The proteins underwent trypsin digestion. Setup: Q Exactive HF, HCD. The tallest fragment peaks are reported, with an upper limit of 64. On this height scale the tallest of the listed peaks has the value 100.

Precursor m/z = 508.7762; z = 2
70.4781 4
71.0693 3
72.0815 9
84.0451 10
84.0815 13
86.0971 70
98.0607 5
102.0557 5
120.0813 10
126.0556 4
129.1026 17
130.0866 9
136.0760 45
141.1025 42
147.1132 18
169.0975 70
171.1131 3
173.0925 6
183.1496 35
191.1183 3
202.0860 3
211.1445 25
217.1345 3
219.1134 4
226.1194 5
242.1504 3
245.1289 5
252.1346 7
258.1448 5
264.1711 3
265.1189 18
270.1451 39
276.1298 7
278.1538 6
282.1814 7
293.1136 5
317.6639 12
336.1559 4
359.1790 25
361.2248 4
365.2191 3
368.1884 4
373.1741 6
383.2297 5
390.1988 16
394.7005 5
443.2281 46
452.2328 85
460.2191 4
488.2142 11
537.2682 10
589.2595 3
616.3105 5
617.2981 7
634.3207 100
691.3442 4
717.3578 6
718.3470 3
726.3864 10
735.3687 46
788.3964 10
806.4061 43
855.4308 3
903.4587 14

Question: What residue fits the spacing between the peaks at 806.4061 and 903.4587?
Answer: The gap amounts to 97.0526; the matching residue is proline (P) at residue mass 97.0528.

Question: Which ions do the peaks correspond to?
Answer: y1 = 147.1132 | y3 = 390.1988 | y4 = 537.2682 | y5 = 634.3207 | y5^2 = 317.6639 | y6 = 735.3687 | y6^2 = 368.1884 | y7 = 806.4061 | y8 = 903.4587 | y8^2 = 452.2328 | b2 = 211.1445 | b3 = 282.1814 | b4 = 383.2297 | y1-18 = 129.1026 | y1-17 = 130.0866 | y2-18 = 258.1448 | y3-17 = 373.1741 | y5-18 = 616.3105 | y5-17 = 617.2981 | y6-18 = 717.3578 | y6-17 = 718.3470 | y6-18^2 = 359.1790 | y7-18 = 788.3964 | y7-18^2 = 394.7005 | y8-18^2 = 443.2281 | b3-18 = 264.1711 | b4-18 = 365.2191 | a2 = 183.1496 | int. PA-28 = 141.1025 | int. PA = 169.0975 | int. AT = 173.0925 | int. PF-28 = 217.1345 | int. PF = 245.1289 | int. PAT-18 = 252.1346 | int. PAT = 270.1451 | int. TPFN = 460.2191 | int. PFNE = 488.2142 | imm E-18 = 84.0451 | imm K-17 = 84.0815 | imm L/I = 86.0971 | imm E = 102.0557 | imm F = 120.0813

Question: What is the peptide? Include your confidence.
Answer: LPATPFNEK
Confidence: very high
Other candidates: -

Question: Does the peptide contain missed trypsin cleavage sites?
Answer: None were missed.